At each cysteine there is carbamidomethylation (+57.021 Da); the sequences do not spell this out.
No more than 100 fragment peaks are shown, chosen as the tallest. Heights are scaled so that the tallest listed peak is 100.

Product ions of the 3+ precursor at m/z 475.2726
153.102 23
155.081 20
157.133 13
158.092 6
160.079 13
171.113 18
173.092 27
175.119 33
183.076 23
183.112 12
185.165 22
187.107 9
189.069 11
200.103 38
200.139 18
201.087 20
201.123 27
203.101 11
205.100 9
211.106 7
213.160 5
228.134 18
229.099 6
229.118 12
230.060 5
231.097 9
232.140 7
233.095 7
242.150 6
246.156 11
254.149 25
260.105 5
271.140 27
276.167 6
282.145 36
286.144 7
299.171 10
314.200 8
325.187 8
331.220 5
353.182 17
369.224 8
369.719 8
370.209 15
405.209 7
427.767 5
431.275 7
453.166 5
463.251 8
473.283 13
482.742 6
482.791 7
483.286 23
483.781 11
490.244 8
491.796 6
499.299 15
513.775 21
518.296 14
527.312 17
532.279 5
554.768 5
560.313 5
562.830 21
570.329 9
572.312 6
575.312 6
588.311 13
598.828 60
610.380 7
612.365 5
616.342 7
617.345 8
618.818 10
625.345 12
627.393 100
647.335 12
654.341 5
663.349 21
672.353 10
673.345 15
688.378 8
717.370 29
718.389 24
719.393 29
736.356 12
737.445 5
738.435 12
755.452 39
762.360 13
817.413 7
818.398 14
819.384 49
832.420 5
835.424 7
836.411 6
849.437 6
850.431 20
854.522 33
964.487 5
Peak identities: 627.393 -> y6; 755.452 -> y7; 282.145 -> b3-H2O; 854.522 -> y8; 173.092 -> a2; 271.140 -> internal AAQ; 201.123 -> y2-NH3; 483.286 -> y9-NH3++; 183.076 -> b2-H2O; 562.830 -> y11++; 201.087 -> b2; 200.139 -> y2-H2O; 353.182 -> b4-H2O; 527.312 -> y10++; 370.209 -> internal VAAQ; 738.435 -> y7-NH3; 299.171 -> internal AQV; 314.200 -> y6++; 325.187 -> internal VQP; 369.719 -> y7-NH3++; 431.275 -> y4; 491.796 -> y9++; 242.150 -> internal AVA; 612.365 -> y12++; 427.767 -> y8++
Assignment: EAVAAQVQPVRGAK
Posterior probability: 99%
Mods: none; Chemical formula: C61H106N20O19; Calculated monoisotopic mass: 1422.7943 Da; Precursor error: +1.2 ppm; Intensity explained: 35%; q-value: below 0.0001; From protein: Uncharacterized protein (SPO2084, Q5LRP1); Protein's organism: Ruegeria pomeroyi; Order not shown by the fragments: E1-A2, P9-V10, R11-K14

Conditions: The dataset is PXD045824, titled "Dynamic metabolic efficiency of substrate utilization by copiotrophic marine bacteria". The study covers Alteromonas macleodii and Ruegeria pomeroyi DSS-3. Recorded for this sample: strain: DSS-3; material: cells; medium: acetate. Protease: trypsin. Instrument = Orbitrap Fusion.